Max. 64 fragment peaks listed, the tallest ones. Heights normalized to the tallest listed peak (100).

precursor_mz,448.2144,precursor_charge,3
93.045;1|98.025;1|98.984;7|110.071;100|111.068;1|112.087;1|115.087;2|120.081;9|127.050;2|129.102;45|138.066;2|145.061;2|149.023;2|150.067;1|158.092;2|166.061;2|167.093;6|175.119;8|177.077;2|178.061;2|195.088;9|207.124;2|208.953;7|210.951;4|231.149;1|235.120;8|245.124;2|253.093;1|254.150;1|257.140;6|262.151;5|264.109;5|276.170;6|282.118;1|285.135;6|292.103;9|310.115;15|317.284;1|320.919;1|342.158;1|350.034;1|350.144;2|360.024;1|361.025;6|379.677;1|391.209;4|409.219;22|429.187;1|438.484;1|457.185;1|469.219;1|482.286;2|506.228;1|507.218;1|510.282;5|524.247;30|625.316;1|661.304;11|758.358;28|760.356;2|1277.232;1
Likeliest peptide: DGHFKPHDFSR - 99%
PTMs: none; Calculated monoisotopic mass: 1341.6214 Da; Explained intensity: 74%; Cleavages seen: 8 of 10; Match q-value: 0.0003; Measured neutral mass: 1341.621 Da; Order taken from the database: D1-H3
Assignments: imm. H = 110.071 | imm. R-NH3 = 112.087 | imm. F = 120.081 | a2 = 145.061 | y1-NH3 = 158.092 | int. GH-CO = 167.093 | y1 = 175.119 | int. GH = 195.088 | int. PH-CO = 207.124 | int. PH = 235.120 | y2-NH3 = 245.124 | int. HD = 253.093 | int. HF-CO = 257.140 | y2 = 262.151 | int. FK = 276.170 | a3 = 282.118 | int. HF = 285.135 | b3-H2O = 292.103 | b3 = 310.115 | int. GHF = 342.158 | int. PHD = 350.144 | y3-H2O = 391.209 | y3 = 409.219 | a4 = 429.187 | b4 = 457.185 | y4-NH3 = 507.218 | int. HFKP = 510.282 | y4 = 524.247 | y5 = 661.304 | y6 = 758.358

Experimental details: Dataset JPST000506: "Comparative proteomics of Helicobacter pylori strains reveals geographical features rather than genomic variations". Conditions of this sample: organism: Helicobacter pylori. The protease used was trypsin.